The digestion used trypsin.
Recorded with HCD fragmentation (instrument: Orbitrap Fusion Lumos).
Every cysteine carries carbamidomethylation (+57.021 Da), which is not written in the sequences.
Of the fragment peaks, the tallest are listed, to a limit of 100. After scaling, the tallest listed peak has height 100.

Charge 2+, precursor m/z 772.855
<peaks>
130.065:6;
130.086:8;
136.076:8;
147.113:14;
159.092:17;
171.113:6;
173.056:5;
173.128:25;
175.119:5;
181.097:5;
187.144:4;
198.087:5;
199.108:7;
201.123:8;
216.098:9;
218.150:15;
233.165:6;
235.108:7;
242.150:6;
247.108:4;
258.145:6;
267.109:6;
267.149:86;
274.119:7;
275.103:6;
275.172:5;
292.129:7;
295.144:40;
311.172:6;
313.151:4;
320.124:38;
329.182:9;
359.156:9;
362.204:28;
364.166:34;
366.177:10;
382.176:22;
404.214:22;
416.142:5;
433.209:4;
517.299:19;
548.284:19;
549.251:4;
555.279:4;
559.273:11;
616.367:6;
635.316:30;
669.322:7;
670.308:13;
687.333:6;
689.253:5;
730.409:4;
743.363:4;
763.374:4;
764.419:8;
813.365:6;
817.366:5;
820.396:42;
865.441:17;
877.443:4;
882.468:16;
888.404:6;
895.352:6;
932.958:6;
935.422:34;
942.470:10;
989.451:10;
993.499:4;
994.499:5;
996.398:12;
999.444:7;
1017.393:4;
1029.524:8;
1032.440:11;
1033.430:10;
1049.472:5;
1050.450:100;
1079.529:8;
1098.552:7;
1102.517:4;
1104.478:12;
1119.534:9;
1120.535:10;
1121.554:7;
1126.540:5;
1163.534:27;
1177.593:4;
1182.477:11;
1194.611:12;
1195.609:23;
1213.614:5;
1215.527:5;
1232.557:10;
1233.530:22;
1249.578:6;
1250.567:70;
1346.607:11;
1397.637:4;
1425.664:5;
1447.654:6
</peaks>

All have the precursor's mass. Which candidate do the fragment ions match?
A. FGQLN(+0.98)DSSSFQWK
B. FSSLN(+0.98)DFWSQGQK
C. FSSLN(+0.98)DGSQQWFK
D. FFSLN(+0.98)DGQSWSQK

The answer is D, FFSLN(+0.98)DGQSWSQK. Compare the matched b and y ions: 2 for A, 4 for B, 3 for C and 14 for D.

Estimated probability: 99%
Identified fragments:
y1	147.113
y2	275.172
y3	362.204
y4	548.284
y5	635.316
y6	763.374
y7	820.396
y8	935.422
y9	1050.450
y10	1163.534
y11	1250.567
y12	1397.637
b2	295.144
b3	382.176
y1-NH3	130.086
y2-NH3	258.145
y9-H2O	1032.440
y9-NH3	1033.430
y11-H2O	1232.557
y11-NH3	1233.530
b3-H2O	364.166
a2	267.149
internal DG	173.056
internal SL-CO	173.128
internal QS-H2O	198.087
internal SL	201.123
internal QS	216.098
internal FS	235.108
internal SW	274.119
internal N(+0.98)DGQ	416.142
Imm-W	159.092